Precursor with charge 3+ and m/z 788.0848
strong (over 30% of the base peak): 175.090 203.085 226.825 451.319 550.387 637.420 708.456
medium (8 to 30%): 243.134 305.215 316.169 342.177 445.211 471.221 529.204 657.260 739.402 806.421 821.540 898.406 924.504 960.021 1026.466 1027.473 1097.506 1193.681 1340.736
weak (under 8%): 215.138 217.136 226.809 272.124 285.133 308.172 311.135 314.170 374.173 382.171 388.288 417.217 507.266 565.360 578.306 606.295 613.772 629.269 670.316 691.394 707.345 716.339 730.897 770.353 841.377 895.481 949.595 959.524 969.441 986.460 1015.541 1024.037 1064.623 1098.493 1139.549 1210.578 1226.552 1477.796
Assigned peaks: y1 = 451.319, y2 = 550.387, y3 = 637.420, y4 = 708.456, y5 = 821.540, y6 = 949.595, y7 = 1064.623, y9 = 1340.736, y10 = 1477.796, y10^2 = 739.402, y16^2 = 959.524, y17^2 = 1024.037, b2 = 203.085, b3 = 316.169, b4 = 445.211, a2 = 175.090, a4 = 417.217, IE-CO internal = 215.138, IE internal = 243.134, HF internal = 285.133, AVH internal = 308.172, IEA internal = 314.170, MIE internal = 374.173, HFED internal = 529.204, intact tag = 305.215, y16^2 13C = 960.021
Possible identities:
1. AMIEAGAAAVHFEDQLASVK[TMTpro], confident
PTMs: a TMTpro tag on K20
Molecular formula: C98[13C]7H169N25[15N]2O32S
Calculated monoisotopic mass: 2361.2323 Da
Error: +0.1 ppm
Order taken from the database: A1-M2, A5-V10, F12-E13

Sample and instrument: Peptides were produced with trypsin as the protease. These spectra were measured on Orbitrap Fusion Lumos.